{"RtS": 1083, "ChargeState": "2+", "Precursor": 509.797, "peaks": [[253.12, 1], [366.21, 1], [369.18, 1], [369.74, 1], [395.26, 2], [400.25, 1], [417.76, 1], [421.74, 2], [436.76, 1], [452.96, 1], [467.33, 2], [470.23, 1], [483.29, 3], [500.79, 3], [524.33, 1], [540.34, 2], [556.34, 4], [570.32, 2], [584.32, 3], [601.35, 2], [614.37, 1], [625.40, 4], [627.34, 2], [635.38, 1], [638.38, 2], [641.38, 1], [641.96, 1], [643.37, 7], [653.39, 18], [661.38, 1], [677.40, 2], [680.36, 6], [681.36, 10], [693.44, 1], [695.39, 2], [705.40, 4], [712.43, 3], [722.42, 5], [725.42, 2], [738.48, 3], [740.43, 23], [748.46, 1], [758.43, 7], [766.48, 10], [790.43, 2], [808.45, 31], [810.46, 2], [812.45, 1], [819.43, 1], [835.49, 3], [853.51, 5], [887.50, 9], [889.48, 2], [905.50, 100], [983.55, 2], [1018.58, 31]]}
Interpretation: LPKKEGLSF (65%) or IPKQVSISF (30%)
The fragments do not clearly separate these candidates.
Neutral mass: 1017.579 Da
Peak identities, assuming the first:
366.21	y3
467.33	b4
483.29	internal PKKE
500.79	parent-H2O^2
625.40	a6
635.38	b6-H2O
653.39	b6
680.36	y6
738.48	a7
748.46	b7-H2O
766.48	b7
790.43	y7-H2O
808.45	y7
835.49	b8-H2O
853.51	b8
887.50	y8-H2O
905.50	y8
1018.58	parent

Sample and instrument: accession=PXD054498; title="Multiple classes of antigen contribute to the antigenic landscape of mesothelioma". Organism: Homo sapiens. The sample: material: pleural effusion cells; clinical group: epithelioid malignant pleural mesothelioma; extract: HLA class I peptides (W6/32 immunoprecipitation). Proteolytic digestion was not part of the sample preparation. Mass spectrometer used: Bruker Daltonics timsTOF series.